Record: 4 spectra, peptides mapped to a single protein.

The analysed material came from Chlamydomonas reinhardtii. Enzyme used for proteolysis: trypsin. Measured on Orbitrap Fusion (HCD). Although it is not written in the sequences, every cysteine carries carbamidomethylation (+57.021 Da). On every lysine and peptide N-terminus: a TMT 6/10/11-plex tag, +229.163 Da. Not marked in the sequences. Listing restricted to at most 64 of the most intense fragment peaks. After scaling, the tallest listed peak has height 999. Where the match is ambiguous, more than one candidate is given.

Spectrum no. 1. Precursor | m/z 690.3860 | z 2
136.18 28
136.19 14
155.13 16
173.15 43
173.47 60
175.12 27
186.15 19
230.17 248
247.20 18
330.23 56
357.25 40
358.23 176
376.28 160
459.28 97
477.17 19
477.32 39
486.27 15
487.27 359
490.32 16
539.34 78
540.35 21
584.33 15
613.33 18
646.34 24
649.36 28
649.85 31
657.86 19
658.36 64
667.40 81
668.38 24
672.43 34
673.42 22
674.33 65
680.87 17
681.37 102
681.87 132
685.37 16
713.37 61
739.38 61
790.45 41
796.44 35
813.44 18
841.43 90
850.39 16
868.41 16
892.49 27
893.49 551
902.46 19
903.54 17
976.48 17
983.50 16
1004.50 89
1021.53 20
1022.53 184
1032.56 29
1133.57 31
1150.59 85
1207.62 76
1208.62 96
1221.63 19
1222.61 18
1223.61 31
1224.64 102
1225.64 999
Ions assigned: 376.28 [y1 +K], 539.34 [y2 +Y], 667.40 [y3 +Q], 796.44 [y4 +E], 893.49 [y5 +P], 1022.53 [y6 +E], 358.23 [b1 +Q], 487.27 [b2 +E], 584.33 [b3 +P], 713.37 [b4 +E], 841.43 [b5 +Q], 330.23 [a1], 459.28 [a2], 685.37 [a4], 813.44 [a5], 681.37 [precursor-H2O^2+], 681.87 [precursor-NH3^2+], 230.17 [cleaved tag]
Likeliest peptide: QEPEQYK (secure, 99%)

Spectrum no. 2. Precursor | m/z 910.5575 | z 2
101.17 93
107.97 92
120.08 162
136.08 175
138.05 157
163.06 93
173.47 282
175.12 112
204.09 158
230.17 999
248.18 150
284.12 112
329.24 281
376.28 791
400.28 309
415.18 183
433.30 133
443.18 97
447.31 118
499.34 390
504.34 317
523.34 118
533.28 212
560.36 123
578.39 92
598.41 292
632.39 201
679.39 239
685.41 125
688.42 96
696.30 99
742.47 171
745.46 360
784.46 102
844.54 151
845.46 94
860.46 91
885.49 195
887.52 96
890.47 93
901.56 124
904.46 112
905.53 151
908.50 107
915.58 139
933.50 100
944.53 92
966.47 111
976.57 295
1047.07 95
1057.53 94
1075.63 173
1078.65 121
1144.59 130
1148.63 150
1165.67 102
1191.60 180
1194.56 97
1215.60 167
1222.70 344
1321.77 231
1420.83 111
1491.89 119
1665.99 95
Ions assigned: 376.28 [y1 +K], 447.31 [y2 +A], 504.34 [y3 +G], 632.39 [y4 +Q], 844.54 [y6 +VL], 915.58 [y7 +A], 1078.65 [y8 +Y], 1165.67 [y9 +S], 1222.70 [y10 +G], 1321.77 [y11 +V], 1420.83 [y12 +V], 1491.89 [y13 +A], 329.24 [b1 +V], 400.28 [b2 +A], 499.34 [b3 +V], 598.41 [b4 +V], 742.47 [b6 +GS], 905.53 [b7 +Y], 976.57 [b8 +A], 1075.63 [b9 +V], 887.52 [b7-H2O], 901.56 [precursor-H2O^2+], 136.08 [Y immonium], 230.17 [cleaved tag]
Likeliest peptide: VAVVGSYAVLQGAK (secure, 99%)

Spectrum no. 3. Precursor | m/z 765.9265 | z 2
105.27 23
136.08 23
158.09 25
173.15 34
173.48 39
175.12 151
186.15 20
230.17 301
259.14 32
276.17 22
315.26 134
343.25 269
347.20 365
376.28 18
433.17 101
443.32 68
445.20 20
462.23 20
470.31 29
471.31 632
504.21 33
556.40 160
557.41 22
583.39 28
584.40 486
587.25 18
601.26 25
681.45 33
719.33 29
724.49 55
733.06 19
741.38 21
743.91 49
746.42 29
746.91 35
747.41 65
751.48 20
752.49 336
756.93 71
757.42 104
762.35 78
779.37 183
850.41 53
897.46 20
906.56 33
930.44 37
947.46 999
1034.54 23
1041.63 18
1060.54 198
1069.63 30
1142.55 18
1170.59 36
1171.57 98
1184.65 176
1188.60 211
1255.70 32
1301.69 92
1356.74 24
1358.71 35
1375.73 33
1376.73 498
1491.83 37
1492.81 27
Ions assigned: 175.12 [y1 +R], 276.17 [y2 +T], 347.20 [y3 +A], 462.23 [y4 +D], 779.37 [y7 +PGY], 850.41 [y8 +A], 947.46 [y9 +P], 1060.54 [y10 +L], 1188.60 [y11 +Q], 343.25 [b1 +L], 471.31 [b2 +Q], 584.40 [b3 +L], 681.45 [b4 +P], 752.49 [b5 +A], 906.56 [b7 +PG], 1069.63 [b8 +Y], 1184.65 [b9 +D], 1255.70 [b10 +A], 1356.74 [b11 +T], 158.09 [y1-NH3], 259.14 [y2-NH3], 445.20 [y4-NH3], 762.35 [y7-NH3], 930.44 [y9-NH3], 1170.59 [y11-H2O], 1171.57 [y11-NH3], 315.26 [a1], 443.32 [a2], 556.40 [a3], 724.49 [a5], 1041.63 [a8], 756.93 [precursor-H2O^2+], 757.42 [precursor-NH3^2+], 433.17 [internal PGYD], 504.21 [internal PGYDA], 601.26 [internal PAPGYD], 136.08 [Y immonium], 230.17 [cleaved tag]
Likeliest peptide: LQLPAPGYDATR (secure, 99%)

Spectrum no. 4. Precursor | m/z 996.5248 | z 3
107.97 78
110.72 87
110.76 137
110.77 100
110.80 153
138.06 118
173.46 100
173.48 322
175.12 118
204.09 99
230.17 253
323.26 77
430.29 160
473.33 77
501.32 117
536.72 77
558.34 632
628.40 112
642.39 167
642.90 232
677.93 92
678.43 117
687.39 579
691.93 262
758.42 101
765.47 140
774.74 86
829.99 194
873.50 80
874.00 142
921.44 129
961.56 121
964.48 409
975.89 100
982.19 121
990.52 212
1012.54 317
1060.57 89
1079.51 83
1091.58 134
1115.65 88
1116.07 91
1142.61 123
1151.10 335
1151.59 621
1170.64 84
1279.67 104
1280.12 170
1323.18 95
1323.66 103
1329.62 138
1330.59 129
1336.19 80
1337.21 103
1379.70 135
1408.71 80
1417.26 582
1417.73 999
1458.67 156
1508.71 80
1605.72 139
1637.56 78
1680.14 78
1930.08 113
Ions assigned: 175.12 [y1 +R], 964.48 [y9], 1079.51 [y10 +D], 1329.62 [y12 +SY], 1458.67 [y13 +E], 1605.72 [y14 +F], 1151.10 [y19^2+], 1336.19 [y23^2+], 430.29 [b2 +SL], 501.32 [b3 +A], 687.39 [b5 +AD], 758.42 [b6 +A], 558.34 [b7^2+ +K], 642.39 [b9^2+ +PA], 691.93 [b10^2+ +V], 765.47 [b11^2+ +F], 829.99 [b12^2+ +E], 873.50 [b13^2+ +S], 1012.54 [b15^2+ +YD], 1091.58 [b17^2+ +SA], 473.33 [a3], 990.52 [precursor-H2O^3+], 230.17 [cleaved tag], 642.90 [b9^2+ isotope], 874.00 [b13^2+ isotope], 1151.59 [y19^2+ isotope]
Likeliest peptide: SLAADAKPAVFESYDSATGLVTCR (secure, 99%)

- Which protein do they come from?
  PKD/REJ-like domain-containing protein (CHLRE_14g625600v5, A0A2K3CYA4).